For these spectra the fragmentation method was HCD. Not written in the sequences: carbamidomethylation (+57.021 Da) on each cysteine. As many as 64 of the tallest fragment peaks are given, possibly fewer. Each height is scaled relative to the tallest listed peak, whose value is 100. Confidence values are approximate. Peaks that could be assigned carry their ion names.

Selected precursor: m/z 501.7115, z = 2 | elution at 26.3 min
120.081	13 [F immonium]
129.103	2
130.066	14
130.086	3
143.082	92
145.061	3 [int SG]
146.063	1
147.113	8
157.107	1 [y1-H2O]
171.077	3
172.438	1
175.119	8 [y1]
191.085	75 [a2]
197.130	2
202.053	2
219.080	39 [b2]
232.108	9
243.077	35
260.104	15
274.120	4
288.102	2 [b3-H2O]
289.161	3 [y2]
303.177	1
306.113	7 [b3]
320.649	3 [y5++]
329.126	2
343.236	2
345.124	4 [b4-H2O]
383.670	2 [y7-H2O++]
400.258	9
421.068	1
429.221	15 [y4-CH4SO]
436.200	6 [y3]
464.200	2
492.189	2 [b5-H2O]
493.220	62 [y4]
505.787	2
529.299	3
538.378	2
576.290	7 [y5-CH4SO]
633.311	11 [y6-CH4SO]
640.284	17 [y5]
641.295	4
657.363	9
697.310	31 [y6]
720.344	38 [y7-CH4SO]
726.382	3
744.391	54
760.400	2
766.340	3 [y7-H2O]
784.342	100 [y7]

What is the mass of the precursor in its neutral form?
By the relation M = (m/z − 1.00728) × 2, M is 1001.408 Da.

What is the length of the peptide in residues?
Residues: 9.

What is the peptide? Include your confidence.
SMSGFGM(ox)NR (99%)

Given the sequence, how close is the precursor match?
With a calculated m/z of 501.7102, the error comes to +2.6 ppm.

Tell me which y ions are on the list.
y1, y2, y3, y4, y5, y6 and y7.

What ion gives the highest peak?
m/z 784.342 represents y7, namely the last 7 residues (SGFGMNR), charge 1+.

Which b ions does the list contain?
b2 and b3.